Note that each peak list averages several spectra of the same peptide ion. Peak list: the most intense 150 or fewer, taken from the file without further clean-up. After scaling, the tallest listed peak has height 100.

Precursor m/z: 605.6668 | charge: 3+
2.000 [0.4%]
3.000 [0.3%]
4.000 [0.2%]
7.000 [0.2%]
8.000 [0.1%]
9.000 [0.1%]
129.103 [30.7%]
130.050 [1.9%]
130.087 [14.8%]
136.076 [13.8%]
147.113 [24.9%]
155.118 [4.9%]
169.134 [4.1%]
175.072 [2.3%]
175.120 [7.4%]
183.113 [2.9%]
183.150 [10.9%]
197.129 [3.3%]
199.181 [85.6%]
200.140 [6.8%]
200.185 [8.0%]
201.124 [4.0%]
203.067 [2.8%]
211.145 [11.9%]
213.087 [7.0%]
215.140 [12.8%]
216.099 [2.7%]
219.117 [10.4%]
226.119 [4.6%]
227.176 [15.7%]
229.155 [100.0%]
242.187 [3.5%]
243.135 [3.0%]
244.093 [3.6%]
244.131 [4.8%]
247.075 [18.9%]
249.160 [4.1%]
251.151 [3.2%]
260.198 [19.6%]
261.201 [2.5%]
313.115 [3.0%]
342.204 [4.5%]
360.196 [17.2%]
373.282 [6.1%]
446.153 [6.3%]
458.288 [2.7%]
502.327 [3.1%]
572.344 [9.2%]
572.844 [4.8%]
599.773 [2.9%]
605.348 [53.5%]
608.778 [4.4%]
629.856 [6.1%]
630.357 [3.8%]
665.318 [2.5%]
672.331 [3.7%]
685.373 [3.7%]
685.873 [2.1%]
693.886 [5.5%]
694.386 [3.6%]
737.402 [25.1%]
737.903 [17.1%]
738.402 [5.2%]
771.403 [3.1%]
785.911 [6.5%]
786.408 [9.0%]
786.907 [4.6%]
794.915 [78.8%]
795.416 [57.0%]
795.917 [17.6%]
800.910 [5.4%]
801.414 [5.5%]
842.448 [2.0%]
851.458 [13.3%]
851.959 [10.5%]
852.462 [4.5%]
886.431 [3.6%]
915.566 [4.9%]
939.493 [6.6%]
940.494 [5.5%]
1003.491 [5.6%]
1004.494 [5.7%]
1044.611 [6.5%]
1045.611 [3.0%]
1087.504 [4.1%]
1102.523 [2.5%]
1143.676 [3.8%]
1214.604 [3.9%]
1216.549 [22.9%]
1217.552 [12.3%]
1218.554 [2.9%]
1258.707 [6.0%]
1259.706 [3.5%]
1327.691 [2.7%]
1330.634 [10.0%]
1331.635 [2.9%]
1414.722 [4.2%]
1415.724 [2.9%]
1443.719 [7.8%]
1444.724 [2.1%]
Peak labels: y1-H2O = 129.103; y1-NH3 = 130.087; y1 = 147.113; internal DS-CO = 175.072; a2 = 199.181; a2 13C = 200.185; internal DS = 203.067; internal EI-CO = 215.140; internal SQ = 216.099; b2 = 227.176; y2-H2O = 242.187; internal EI = 243.135; internal QD = 244.093; y2 = 260.198; y2 13C = 261.201; b3 = 342.204; y3 = 373.282; internal DSQD = 446.153; y8²⁺ = 458.288; y4 = 502.327; y10²⁺ = 572.344; y10²⁺ 13C = 572.844; y11²⁺ = 629.856; y11²⁺ 13C = 630.357; y12-NH3²⁺ = 685.373; y12-NH3²⁺ 13C = 685.873; y12²⁺ = 693.886; y12²⁺ 13C = 694.386; y13²⁺ = 737.402; y13²⁺ 13C = 737.903; y13²⁺ 13C2 = 738.402; y14-H2O²⁺ = 785.911; y14-NH3²⁺ = 786.408; y14-NH3²⁺ 13C = 786.907; y14²⁺ = 794.915; y14²⁺ 13C = 795.416; y14²⁺ 13C2 = 795.917; y15-H2O²⁺ = 842.448; y15²⁺ = 851.458; y15²⁺ 13C = 851.959; y15²⁺ 13C2 = 852.462; y8 = 915.566; y9 = 1044.611; y9 13C = 1045.611; y10 = 1143.676; b11 = 1214.604; y11 = 1258.707; y11 13C = 1259.706
Best match: LIDSQDVETRGVEILK
Estimated confidence: firm
Molecular formula: C78H135N21O28
Theoretical neutral mass: 1813.9785 Da
From protein: CTP synthase (pyrG, P0A7E5)
Residues the ladder does not order: T9-G11

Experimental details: Source species: Escherichia coli. Dissociation method: HCD.